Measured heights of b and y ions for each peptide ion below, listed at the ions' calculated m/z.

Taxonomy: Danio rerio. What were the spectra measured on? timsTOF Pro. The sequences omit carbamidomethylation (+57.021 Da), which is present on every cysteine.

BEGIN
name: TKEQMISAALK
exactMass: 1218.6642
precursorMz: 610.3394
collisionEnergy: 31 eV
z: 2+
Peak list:
331.234 <74%> y3,
359.193 <56%> b3,
402.271 <69%> y4,
487.251 <81%> b4,
489.303 <100%> y5,
602.387 <31%> y6,
618.292 <50%> b5,
731.376 <73%> b6,
733.428 <34%> y7,
818.408 <18%> b7,
861.486 <35%> y8,
960.482 <35%> b9,
990.529 <63%> y9
END

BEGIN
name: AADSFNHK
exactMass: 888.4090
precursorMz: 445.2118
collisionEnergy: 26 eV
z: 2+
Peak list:
258.108 <38%> b3,
284.172 <18%> y2,
345.140 <32%> b4,
398.215 <28%> y3,
545.283 <43%> y4,
632.315 <66%> y5,
743.311 <8%> b7,
747.342 <100%> y6,
818.379 <38%> y7
END

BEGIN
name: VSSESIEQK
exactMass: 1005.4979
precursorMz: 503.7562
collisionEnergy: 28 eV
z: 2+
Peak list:
187.108 <42%> b2,
274.140 <11%> b3,
275.171 <11%> y2,
404.214 <28%> y3,
517.298 <11%> y4,
604.330 <78%> y5,
733.373 <18%> y6,
820.405 <49%> y7,
907.437 <100%> y8
END

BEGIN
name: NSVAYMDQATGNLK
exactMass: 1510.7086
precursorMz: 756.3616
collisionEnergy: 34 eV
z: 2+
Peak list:
202.082 <52%> b2,
301.151 <85%> b3,
372.188 <100%> b4,
374.240 <27%> y3,
431.261 <62%> y4,
532.309 <14%> y5,
535.251 <53%> b5,
603.346 <47%> y6,
666.292 <53%> b6,
731.405 <56%> y7,
846.432 <36%> y8,
909.377 <64%> b8,
977.472 <65%> y9,
1140.535 <17%> y10,
1211.573 <71%> y11
END

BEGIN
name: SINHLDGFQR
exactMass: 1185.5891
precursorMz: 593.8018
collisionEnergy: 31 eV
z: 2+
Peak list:
450.246 <67%> y3,
452.225 <93%> b4,
507.267 <100%> y4,
565.309 <54%> b5,
622.294 <85%> y5,
680.336 <51%> b6,
735.378 <79%> y6,
872.437 <34%> y7,
986.480 <82%> y8
END

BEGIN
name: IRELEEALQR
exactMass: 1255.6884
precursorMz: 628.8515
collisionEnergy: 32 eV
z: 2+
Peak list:
303.178 <13%> y2,
399.235 <34%> b3,
487.299 <84%> y4,
616.341 <100%> y5,
641.362 <40%> b5,
745.384 <13%> y6,
770.404 <14%> b6,
841.441 <37%> b7,
858.468 <76%> y7,
954.525 <29%> b8,
987.511 <13%> y8
END

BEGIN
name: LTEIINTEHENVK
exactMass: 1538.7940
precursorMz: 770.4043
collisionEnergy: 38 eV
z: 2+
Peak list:
215.139 <13%> b2,
246.181 <11%> y2,
344.182 <100%> b3,
360.224 <22%> y3,
457.266 <26%> b4,
489.267 <42%> y4,
570.350 <12%> b5,
626.326 <17%> y5,
684.393 <3%> b6,
755.368 <11%> y6,
785.440 <23%> b7,
856.416 <6%> y7,
970.459 <10%> y8,
1051.542 <17%> b9,
1083.543 <16%> y9,
1180.584 <15%> b10,
1196.627 <6%> y10,
1294.627 <6%> b11,
1325.670 <3%> y11,
1393.696 <4%> b12
END

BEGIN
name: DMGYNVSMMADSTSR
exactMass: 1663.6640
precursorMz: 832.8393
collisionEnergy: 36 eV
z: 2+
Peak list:
247.075 <37%> b2,
262.151 <16%> y2,
304.096 <93%> b3,
363.199 <22%> y3,
450.231 <100%> y4,
467.159 <27%> b4,
565.258 <31%> y5,
581.202 <40%> b5,
636.295 <99%> y6,
680.271 <70%> b6,
767.303 <36%> b7,
767.335 <60%> y7,
898.376 <42%> y8,
985.408 <95%> y9,
1029.384 <23%> b9,
1084.476 <28%> y10,
1100.421 <64%> b10,
1198.519 <24%> y11,
1361.582 <27%> y12,
1418.604 <33%> y13
END

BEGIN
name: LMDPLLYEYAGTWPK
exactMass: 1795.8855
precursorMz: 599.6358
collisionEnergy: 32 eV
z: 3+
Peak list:
244.166 <37%> y2,
330.179 <24%> y6²⁺,
360.159 <29%> b3,
430.245 <41%> y3,
457.212 <44%> b4,
531.293 <20%> y4,
570.296 <63%> b5,
588.314 <100%> y5,
659.351 <12%> y6,
683.380 <6%> b6,
822.414 <27%> y7,
846.443 <19%> b7,
951.457 <4%> y8,
975.486 <11%> b8,
1114.520 <12%> y9,
1138.549 <4%> b9,
1227.604 <15%> y10
END

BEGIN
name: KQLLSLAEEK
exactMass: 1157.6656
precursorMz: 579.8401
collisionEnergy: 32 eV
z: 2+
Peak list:
257.161 <63%> b2,
276.155 <35%> y2,
370.245 <66%> b3,
405.198 <100%> y3,
476.235 <65%> y4,
483.329 <30%> b4,
570.361 <24%> b5,
589.319 <75%> y5,
676.351 <71%> y6,
683.445 <27%> b6,
754.482 <55%> b7,
789.435 <90%> y7,
883.525 <6%> b8,
902.519 <58%> y8,
1012.567 <6%> b9,
1030.578 <18%> y9
END

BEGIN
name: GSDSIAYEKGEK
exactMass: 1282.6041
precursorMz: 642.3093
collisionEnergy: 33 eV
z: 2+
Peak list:
260.088 <14%> b3,
347.120 <62%> b4,
461.272 <32%> y4,
531.241 <31%> b6,
590.314 <15%> y5,
753.378 <13%> y6,
824.415 <59%> y7,
937.499 <100%> y8,
1024.531 <54%> y9,
1139.558 <17%> y10
END

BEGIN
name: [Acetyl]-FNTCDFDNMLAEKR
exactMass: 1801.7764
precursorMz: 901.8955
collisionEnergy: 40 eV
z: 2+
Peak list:
303.214 <67%> y2,
432.257 <100%> y3,
503.294 <70%> y4,
616.378 <32%> y5,
747.418 <100%> y6,
861.461 <33%> y7,
976.488 <33%> y8,
1123.556 <18%> y9
END

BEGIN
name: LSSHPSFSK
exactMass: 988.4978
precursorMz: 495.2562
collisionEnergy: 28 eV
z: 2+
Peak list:
234.145 <46%> y2,
288.155 <26%> b3,
381.213 <33%> y3,
425.214 <22%> b4,
468.245 <13%> y4,
522.267 <25%> b5,
565.298 <100%> y5,
609.299 <21%> b6,
702.357 <9%> y6,
756.367 <10%> b7,
789.389 <72%> y7,
843.400 <11%> b8,
876.421 <23%> y8
END